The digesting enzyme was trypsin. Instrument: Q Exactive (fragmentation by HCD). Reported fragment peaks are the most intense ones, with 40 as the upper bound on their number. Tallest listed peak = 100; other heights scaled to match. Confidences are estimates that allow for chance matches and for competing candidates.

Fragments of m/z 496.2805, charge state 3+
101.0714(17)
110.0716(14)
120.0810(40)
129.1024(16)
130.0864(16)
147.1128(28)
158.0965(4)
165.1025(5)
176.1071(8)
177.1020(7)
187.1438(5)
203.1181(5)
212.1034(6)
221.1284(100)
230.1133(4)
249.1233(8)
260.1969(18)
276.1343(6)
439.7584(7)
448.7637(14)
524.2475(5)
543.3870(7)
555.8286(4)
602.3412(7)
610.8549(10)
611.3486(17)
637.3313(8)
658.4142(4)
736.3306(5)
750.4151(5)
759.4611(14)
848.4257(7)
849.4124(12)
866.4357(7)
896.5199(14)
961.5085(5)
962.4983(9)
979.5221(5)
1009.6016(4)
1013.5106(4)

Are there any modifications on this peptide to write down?
Modifications to report: none.

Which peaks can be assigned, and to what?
{"147.11": "y1+", "260.20": "y2+", "187.14": "y3++", "543.39": "y5+", "658.41": "y6+", "759.46": "y7+", "896.52": "y8+", "448.76": "y8++", "1009.60": "y9+", "555.83": "y10++", "249.12": "b2+", "129.10": "y1-H2O+", "130.09": "y1-NH3+", "439.76": "y8-H2O++", "610.85": "y11-H2O++", "611.35": "y11-NH3++", "221.13": "a2+", "212.10": "QT-H2O internal", "230.11": "QT internal", "276.13": "FQ internal", "101.07": "imm Q", "110.07": "imm H", "120.08": "imm F"}

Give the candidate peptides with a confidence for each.
TFQTIHTDGLIIK
Chance of being right: 99%